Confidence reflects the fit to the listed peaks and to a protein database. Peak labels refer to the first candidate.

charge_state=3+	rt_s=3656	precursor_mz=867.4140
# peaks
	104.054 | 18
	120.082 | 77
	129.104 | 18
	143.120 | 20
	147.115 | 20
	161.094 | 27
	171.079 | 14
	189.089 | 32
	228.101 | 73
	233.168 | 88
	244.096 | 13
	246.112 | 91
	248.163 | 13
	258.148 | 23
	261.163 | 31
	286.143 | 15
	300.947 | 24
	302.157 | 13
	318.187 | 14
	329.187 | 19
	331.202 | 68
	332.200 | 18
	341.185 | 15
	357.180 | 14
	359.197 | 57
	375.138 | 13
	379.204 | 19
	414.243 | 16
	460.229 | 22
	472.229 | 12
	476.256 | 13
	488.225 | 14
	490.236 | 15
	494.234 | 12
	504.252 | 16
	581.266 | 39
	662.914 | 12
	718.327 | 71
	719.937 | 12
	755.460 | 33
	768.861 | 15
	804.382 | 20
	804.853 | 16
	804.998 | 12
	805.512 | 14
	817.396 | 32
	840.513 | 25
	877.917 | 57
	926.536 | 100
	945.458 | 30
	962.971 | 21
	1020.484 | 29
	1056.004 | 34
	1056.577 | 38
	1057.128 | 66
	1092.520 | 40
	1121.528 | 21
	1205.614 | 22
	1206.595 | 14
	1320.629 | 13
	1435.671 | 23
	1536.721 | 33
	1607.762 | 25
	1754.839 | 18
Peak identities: 147.115 [y1 +K] | 248.163 [y2 +T] | 379.204 [y3 +M] | 494.234 [y4 +D] | 581.266 [y5 +S] | 718.327 [y6 +H] | 817.396 [y7 +V] | 945.458 [y8 +Q] | 1092.520 [y9 +F] | 1205.614 [y10 +L] | 1320.629 [y11 +D] | 1435.671 [y12 +D] | 1536.721 [y13 +T] | 768.861 [y13++] | 1607.762 [y14 +A] | 804.382 [y14++] | 1754.839 [y15 +F] | 877.917 [y15++] | 962.971 [y17++ +GI] | 1020.484 [y18++ +D] | 1056.004 [y19++ +A] | 1121.528 [y20++ +M] | 189.089 [b2 +TS] | 246.112 [b3 +G] | 359.197 [b4 +L] | 490.236 [b5 +M] | 129.104 [y1-H2O] | 171.079 [b2-H2O] | 228.101 [b3-H2O] | 341.185 [b4-H2O] | 472.229 [b5-H2O] | 161.094 [a2] | 331.202 [a4] | 233.168 [internal-IF-CO] | 244.096 [internal-ADG] | 258.148 [internal-SGL] | 261.163 [internal-IF] | 286.143 [internal-DGI] | 302.157 [internal-GLM] | 318.187 [internal-GIF] | 332.200 [internal-IFA] | 357.180 [internal-ADGI] | 375.138 [internal-MADG] | 504.252 [internal-DLFQ] | 104.054 [imm(M)] | 120.082 [imm(F)]
ID: TSGLMADGIFATDDLFQVHSDMTK [99%]
Monoisotopic mass: 2599.1934 Da; Intensity explained: 75%; Bonds covered: 21 of 23; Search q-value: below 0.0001; Protein match: Aminopeptidase (KII88_09080, A0AB35G1J1); Organism: Leuconostoc gelidum; Order not fixed by the main ion series: T1-S2, G8-I9

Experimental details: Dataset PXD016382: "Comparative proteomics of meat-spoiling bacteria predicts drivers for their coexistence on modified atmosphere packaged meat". Sample conditions: material: bacterial cells; medium: meat simulation medium; time: exponential growth phase. Protease: trypsin. Mass spectrometer: Q Exactive HF-X. Fragmentation method: HCD.